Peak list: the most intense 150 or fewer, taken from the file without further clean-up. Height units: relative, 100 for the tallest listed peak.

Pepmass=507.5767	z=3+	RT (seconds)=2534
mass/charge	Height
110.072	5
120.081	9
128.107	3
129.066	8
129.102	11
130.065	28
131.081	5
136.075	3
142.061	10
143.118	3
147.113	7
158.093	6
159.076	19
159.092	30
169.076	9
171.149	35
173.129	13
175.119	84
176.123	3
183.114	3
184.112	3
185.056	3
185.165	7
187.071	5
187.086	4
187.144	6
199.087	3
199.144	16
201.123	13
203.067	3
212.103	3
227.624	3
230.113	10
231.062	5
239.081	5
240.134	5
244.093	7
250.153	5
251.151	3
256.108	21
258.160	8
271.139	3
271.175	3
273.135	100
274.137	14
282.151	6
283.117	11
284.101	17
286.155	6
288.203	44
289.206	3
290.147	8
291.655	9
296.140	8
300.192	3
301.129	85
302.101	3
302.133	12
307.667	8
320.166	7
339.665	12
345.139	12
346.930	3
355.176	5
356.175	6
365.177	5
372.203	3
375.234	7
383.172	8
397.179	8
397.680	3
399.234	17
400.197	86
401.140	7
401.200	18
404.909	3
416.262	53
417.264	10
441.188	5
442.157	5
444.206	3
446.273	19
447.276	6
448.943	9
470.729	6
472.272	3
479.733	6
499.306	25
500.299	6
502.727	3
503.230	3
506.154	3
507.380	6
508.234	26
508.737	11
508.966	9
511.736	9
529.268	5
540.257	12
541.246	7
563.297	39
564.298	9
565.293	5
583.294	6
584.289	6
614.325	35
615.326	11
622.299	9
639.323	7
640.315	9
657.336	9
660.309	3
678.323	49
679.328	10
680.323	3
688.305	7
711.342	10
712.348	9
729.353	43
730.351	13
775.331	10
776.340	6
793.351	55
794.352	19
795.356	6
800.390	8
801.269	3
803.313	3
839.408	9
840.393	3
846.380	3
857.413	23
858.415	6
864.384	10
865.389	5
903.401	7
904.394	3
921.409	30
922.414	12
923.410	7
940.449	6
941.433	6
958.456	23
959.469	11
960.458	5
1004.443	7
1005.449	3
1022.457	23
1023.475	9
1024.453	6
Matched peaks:
| m/z | ion |
|---|---|
| 129.066 | int(GA) |
| 131.081 | int(TG-CO) |
| 158.093 | y1-NH3 |
| 159.076 | int(TG) |
| 159.092 | imm(W) |
| 171.149 | int(VV-CO) |
| 173.129 | int(VT-CO) |
| 175.119 | y1 |
| 176.123 | y1 M+1 |
| 183.114 | int(VT-H2O) |
| 187.071 | int(AD) |
| 199.144 | int(VV) |
| 201.123 | int(VT) |
| 203.067 | int(DD-CO) |
| 212.103 | int(TGA-H2O) |
| 230.113 | int(TGA) |
| 231.062 | int(DD) |
| 244.093 | int(GAD) |
| 250.153 | y4-CH4SO++ |
| 258.160 | int(WV-CO) |
| 271.175 | y2-NH3 |
| 273.135 | a2 |
| 274.137 | a2 M+1 |
| 282.151 | y4++ |
| 283.117 | b2-H2O |
| 284.101 | b2-NH3 |
| 286.155 | int(WV) |
| 288.203 | y2 |
| 289.206 | y2 M+1 |
| 300.192 | int(VVT) |
| 301.129 | b2 |
| 302.101 | int(ADD) |
| 302.133 | b2 M+1 |
| 307.667 | y5-CH4SO++ |
| 339.665 | y5++ |
| 345.139 | int(TGAD) |
| 365.177 | y6-CH4SO++ |
| 372.203 | a3 |
| 383.172 | b3-NH3 |
| 397.179 | y6++ |
| 397.680 | y6++ M+1 |
| 399.234 | y3-NH3 |
| 400.197 | b3 |
| 401.200 | b3 M+1 |
| 416.262 | y3 |
| 417.264 | y3 M+1 |
| 479.733 | y9-CH4SO++ |
| 502.727 | y9-H2O++ |
| 503.230 | y9-H2O++ M+1 |
| 506.154 | int(DDM[Oxidation]Q) |
| 511.736 | y9++ |
| 563.297 | y4 |
| 564.298 | y4 M+1 |
| 614.325 | y5-CH4SO |
| 615.326 | y5-CH4SO M+1 |
| 639.323 | b6-H2O |
| 640.315 | b6-NH3 |
| 657.336 | b6 |
| 660.309 | y5-H2O |
| 678.323 | y5 |
| 679.328 | y5 M+1 |
| 711.342 | b7-NH3 |
| 712.348 | b7-NH3 M+1 |
| 729.353 | y6-CH4SO |
| 730.351 | y6-CH4SO M+1 |
| 793.351 | y6 |
| 794.352 | y6 M+1 |
| 795.356 | y6 M+2 |
| 800.390 | y7-CH4SO |
| 846.380 | y7-H2O |
| 857.413 | y8-CH4SO |
| 858.415 | y8-CH4SO M+1 |
| 864.384 | y7 |
| 865.389 | y7 M+1 |
| 903.401 | y8-H2O |
| 921.409 | y8 |
| 922.414 | y8 M+1 |
| 923.410 | y8 M+2 |
| 958.456 | y9-CH4SO |
| 1004.443 | y9-H2O |
| 1005.449 | y9-H2O M+1 |
| 1022.457 | y9 |
Best hit: NWVVTGADDM[Oxidation]QIR
Assignment confidence: 99%
Mass error: -0.4 ppm; Observed mass: 1519.708 Da; Residues the ladder does not order: N1-W2

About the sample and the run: The biological material was derived from Homo sapiens. The proteins were cleaved with trypsin. Fragment ions were generated by HCD.